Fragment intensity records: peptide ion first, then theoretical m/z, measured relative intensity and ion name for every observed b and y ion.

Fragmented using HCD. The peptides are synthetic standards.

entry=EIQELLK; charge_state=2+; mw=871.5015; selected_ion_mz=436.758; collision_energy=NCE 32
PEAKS
147.113/100 [y1] 243.134/23 [b2] 260.197/89 [y2] 315.695/4 [y5^2+] 371.193/37 [b3]
372.237/4 [y6^2+] 373.281/52 [y3] 500.235/2 [b4] 502.324/82 [y4] 630.382/99 [y5]
743.466/6 [y6]
$$$$

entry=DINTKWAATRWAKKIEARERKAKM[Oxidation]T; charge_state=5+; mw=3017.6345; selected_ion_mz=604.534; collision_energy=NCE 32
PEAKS
120.066/54 [y1] 229.118/74 [b2] 267.101/5 [y2] 343.161/24 [b3] 369.541/30 [y9^3+]
440.239/3 [y7^2+] 444.209/10 [b4] 450.250/3 [y11^3+] 492.949/5 [y12^3+] 553.809/40 [y9^2+]
557.642/5 [b14^3+] 559.326/48 [y14^3+] 594.328/12 [y5] 595.337/7 [b15^3+] 618.330/13 [y10^2+]
638.351/6 [b16^3+] 673.386/30 [y16^3+] 674.872/29 [y11^2+] 707.069/8 [y17^3+] 730.748/19 [y18^3+]
738.919/11 [y12^2+] 754.427/60 [y19^3+] 816.453/100 [y20^3+] 838.485/19 [y14^2+] 859.152/21 [y21^3+]
$$$$

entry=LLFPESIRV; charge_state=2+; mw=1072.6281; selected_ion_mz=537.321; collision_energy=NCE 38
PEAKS
118.086/1 [y1] 227.175/36 [b2] 274.187/2 [y2] 350.703/35 [y6^2+] 374.244/1 [b3]
387.271/2 [y3] 424.237/2 [y7^2+] 474.303/27 [y4] 603.346/29 [y5] 700.399/100 [y6]
847.467/36 [y7] 960.551/7 [y8]
$$$$

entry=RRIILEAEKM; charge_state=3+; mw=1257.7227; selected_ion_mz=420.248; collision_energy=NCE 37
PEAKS
150.058/33 [y1] 157.108/6 [b2^2+] 213.650/3 [b3^2+] 270.192/7 [b4^2+] 278.153/8 [y2]
313.210/2 [b2] 326.734/10 [b5^2+] 391.256/100 [b6^2+] 426.294/4 [b3] 426.774/30 [b7^2+]
478.233/1 [y4] 491.296/34 [b8^2+] 539.378/2 [b4] 555.343/9 [b9^2+] 652.462/4 [b5]
781.504/10 [b6] 852.541/5 [b7] 981.584/3 [b8]
$$$$

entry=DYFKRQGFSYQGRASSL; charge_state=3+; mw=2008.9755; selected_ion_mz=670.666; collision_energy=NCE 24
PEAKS
132.102/21 [y1] 219.134/21 [y2] 279.098/34 [b2] 355.685/8 [b5^2+] 426.166/9 [b3]
441.227/13 [y8^2+] 521.759/13 [b8^2+] 565.275/23 [b9^2+] 590.326/61 [y6] 646.807/28 [b10^2+]
710.836/24 [b11^2+] 718.384/62 [y7] 728.868/43 [y13^2+] 792.916/63 [y14^2+] 866.450/100 [y15^2+]
881.448/29 [y8] 896.432/9 [b15^2+] 939.948/11 [b16^2+] 968.480/40 [y9]
$$$$

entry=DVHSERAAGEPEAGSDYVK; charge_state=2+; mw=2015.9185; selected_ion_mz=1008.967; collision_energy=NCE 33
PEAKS
147.113/19 [y1] 246.181/23 [y2] 352.162/22 [b3] 409.245/38 [y3] 439.194/6 [b4]
524.271/9 [y4] 526.741/4 [b10^2+] 568.236/6 [b5] 575.268/6 [b11^2+] 611.304/9 [y5]
639.789/16 [b12^2+] 668.325/18 [y6] 675.308/18 [b13^2+] 703.818/9 [b14^2+] 724.337/10 [b6]
725.352/4 [y14^2+] 739.362/24 [y7] 747.334/13 [b15^2+] 795.374/7 [b7] 804.848/94 [b16^2+]
833.389/2 [y16^2+] 866.411/19 [b8] 886.380/44 [b17^2+] 901.919/17 [y17^2+] 923.433/12 [b9]
935.914/22 [b18^2+] 951.453/35 [y18^2+] 965.457/48 [y9] 1052.476/100 [b10] 1149.528/1 [b11]
1151.521/6 [y11] 1222.559/4 [y12] 1278.571/23 [b12] 1293.596/4 [y13] 1349.608/11 [b13]
1406.630/2 [b14] 1449.697/1 [y14] 1493.661/2 [b15] 1608.688/18 [b16] 1771.752/2 [b17]
$$$$